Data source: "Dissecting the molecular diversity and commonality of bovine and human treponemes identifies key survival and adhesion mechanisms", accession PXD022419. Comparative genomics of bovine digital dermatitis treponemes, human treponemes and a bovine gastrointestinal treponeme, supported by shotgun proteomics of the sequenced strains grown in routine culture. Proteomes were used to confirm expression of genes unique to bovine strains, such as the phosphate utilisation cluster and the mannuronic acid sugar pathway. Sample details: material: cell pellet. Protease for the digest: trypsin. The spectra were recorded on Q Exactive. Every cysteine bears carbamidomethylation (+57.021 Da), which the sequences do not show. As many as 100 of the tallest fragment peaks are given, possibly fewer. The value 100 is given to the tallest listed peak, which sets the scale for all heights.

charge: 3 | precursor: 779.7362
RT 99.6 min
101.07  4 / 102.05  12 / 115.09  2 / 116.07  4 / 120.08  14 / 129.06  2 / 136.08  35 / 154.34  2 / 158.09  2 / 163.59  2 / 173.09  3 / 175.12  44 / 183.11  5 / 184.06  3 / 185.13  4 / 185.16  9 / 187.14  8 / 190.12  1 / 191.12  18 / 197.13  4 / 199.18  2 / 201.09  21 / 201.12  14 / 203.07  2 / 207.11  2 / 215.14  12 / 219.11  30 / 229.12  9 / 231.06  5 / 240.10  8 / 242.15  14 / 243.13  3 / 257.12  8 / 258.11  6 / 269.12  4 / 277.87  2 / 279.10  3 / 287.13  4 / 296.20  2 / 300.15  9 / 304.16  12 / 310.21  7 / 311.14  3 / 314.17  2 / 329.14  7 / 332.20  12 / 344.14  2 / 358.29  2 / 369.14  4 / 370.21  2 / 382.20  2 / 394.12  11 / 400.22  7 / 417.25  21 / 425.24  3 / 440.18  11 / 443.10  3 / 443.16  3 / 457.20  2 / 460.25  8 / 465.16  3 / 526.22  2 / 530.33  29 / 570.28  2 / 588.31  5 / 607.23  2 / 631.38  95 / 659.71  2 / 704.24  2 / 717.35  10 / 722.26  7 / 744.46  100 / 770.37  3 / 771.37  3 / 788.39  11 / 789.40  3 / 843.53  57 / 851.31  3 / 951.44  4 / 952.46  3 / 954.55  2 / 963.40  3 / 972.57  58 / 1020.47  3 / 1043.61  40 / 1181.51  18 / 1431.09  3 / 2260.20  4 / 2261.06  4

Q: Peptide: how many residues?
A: It has 20 residues.

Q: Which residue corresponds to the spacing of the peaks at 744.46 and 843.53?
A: The gap equals 99.07 and corresponds to valine (V), which has a residue mass of 99.07.

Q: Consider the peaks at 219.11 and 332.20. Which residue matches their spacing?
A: Delta = 113.09; match: leucine or isoleucine (L/I) (residue mass 113.08).

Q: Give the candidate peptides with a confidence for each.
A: AFLQQEAYDDLAEVITILER (confidence 0.99)

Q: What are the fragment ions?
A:
- 744.46: y_6
- 631.38: y_5
- 972.57: y_8
- 843.53: y_7
- 175.12: y_1
- 1043.61: y_9
- 136.08: immonium Y
- 219.11: b_2
- 530.33: y_4
- 417.25: y_3
- 201.09: internal-EA
- 191.12: a_2
- 1181.51: b_10
- 242.15: internal-LQ
- 120.08: immonium F
- 201.12: internal-DL-CO
- 332.20: b_3
- 215.14: internal-IT
- 304.16: y_2
- 102.05: immonium E
- 788.39: b_7
- 394.12: internal-YDD
- 717.35: b_6
- 229.12: internal-DL
- 300.15: internal-DLA
- 240.10: internal-QE-H2O
- 460.25: b_4
- 257.12: internal-QQ
- 187.14: internal-IT-CO
- 400.22: y_3-NH3
- 329.14: internal-QEA
- 258.11: internal-QE
- 588.31: b_5
- 231.06: internal-DD
- 287.13: y_2-NH3
- 101.07: immonium Q
- 185.13: internal-LA
- 197.13: internal-IT-H2O
- 279.10: internal-YD
- 311.14: internal-QEA-H2O
- 243.13: internal-LE
- 173.09: internal-EA-CO
- 770.37: b_7-H2O
- 465.16: internal-AYDD
- 771.37: b_7-NH3
- 370.21: internal-LQQ
- 954.55: y_8-H2O
- 344.14: internal-DDL
- 457.20: internal-QQEA
- 158.09: y_1-NH3
- 203.07: internal-DD-CO

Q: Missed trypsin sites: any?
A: Count: 0.

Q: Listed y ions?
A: y1, y2, y3, y4, y5, y6, y7, y8 and y9.

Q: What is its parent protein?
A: Cytochrome c-type biogenesis protein H TPR domain-containing protein (HMPREF9195_01788, A0AA87NQN6, Treponema medium), residues 446 to 465.

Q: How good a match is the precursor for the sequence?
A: The expected m/z is 779.7373, making the error -1.4 ppm.